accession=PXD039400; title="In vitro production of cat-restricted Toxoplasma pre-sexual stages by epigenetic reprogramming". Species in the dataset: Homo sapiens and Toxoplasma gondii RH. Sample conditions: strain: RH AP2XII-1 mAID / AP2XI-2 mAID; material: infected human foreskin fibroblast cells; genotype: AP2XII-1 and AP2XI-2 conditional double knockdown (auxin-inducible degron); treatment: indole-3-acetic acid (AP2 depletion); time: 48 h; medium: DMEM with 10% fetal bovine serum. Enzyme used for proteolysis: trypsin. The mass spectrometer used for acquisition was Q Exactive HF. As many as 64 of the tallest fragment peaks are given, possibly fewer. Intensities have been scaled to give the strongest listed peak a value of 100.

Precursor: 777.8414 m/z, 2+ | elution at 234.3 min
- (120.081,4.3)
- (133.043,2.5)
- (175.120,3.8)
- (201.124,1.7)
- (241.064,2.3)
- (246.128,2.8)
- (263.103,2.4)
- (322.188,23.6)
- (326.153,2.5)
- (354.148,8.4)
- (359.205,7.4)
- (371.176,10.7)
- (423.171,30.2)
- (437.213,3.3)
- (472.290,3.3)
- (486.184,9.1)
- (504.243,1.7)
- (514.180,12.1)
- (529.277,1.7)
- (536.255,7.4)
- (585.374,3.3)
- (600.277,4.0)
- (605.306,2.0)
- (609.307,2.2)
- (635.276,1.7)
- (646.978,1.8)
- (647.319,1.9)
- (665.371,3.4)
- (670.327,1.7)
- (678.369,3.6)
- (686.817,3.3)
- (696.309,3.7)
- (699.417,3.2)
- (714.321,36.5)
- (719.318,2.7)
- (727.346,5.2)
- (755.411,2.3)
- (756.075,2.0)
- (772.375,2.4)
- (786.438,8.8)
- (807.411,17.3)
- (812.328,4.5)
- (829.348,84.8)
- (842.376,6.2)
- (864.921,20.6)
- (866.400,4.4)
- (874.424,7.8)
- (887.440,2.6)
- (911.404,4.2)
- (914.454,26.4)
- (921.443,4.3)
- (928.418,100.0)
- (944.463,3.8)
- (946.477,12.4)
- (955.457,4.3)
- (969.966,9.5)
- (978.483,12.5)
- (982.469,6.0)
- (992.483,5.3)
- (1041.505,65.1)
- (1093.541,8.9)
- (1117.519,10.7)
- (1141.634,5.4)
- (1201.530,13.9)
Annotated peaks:
175.120: y1
322.188: y2
437.213: y3
600.277: y4
714.321: y5
829.348: y6
928.418: y7
1041.505: y8
1201.530: y9
241.064: b2
354.148: b3
514.180: b4
696.309: y5-H2O
812.328: y6-NH3
326.153: a3
486.184: a4
263.103: int DF
371.176: int PLC[Carbamidomethyl]
120.081: Imm-F
133.043: Imm-C(cam)
Assignment: C[Pyro-carbamidomethyl]PLC[Carbamidomethyl]LVDNYDFR
ID confidence: 75%